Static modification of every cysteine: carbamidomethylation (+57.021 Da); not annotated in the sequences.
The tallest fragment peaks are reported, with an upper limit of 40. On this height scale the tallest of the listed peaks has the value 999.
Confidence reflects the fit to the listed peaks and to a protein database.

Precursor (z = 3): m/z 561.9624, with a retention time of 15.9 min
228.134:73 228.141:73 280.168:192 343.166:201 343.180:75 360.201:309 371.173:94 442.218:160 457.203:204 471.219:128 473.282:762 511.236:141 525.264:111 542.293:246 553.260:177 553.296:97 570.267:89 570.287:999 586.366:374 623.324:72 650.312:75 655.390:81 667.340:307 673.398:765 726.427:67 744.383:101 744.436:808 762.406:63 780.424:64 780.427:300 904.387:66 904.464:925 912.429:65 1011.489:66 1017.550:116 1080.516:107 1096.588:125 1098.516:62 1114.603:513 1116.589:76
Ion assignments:
y3+ +GQR	360.201
y4+ +I	473.282
y5+ +I	586.366
y6+ +S	673.398
y7+ +A	744.436
y8+ +C	904.464
y9+ +I	1017.550
y10+ +P	1114.603
b2+ +VQ	228.134
b4+ +DN	457.203
b5+ +I	570.287
b6+ +P	667.340
b7+ +I	780.424
b9+ +CA	1011.489
b10+ +S	1098.516
y6-H2O+	655.390
y7-H2O+	726.427
y10-H2O+	1096.588
b5-NH3+	553.260
b6-NH3+	650.312
b7-H2O+	762.406
b10-H2O+	1080.516
a5+	542.293
internal PIC	371.173
internal QDNI	471.219
Putative peptide: VQDNIPICASIIGQR
P(correct): 99%
PTMs: only the fixed ones
Chemical formula: C71H122N22O23S
Precursor mass error: -7.1 ppm
Bonds covered: 10 of 14
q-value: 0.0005
Neutral mass: 1682.865 Da

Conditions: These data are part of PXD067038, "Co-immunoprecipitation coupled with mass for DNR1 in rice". Sample organism: Oryza sativa. Sample details: strain: Zhonghua 11; genotype: pAct::DNR1-Flag transgenic; treatment: anti-Flag co-immunoprecipitation of DNR1-Flag; extract: anti-Flag immunoprecipitate, gel band. The proteins had been digested by trypsin. These are CID spectra acquired on autoflex.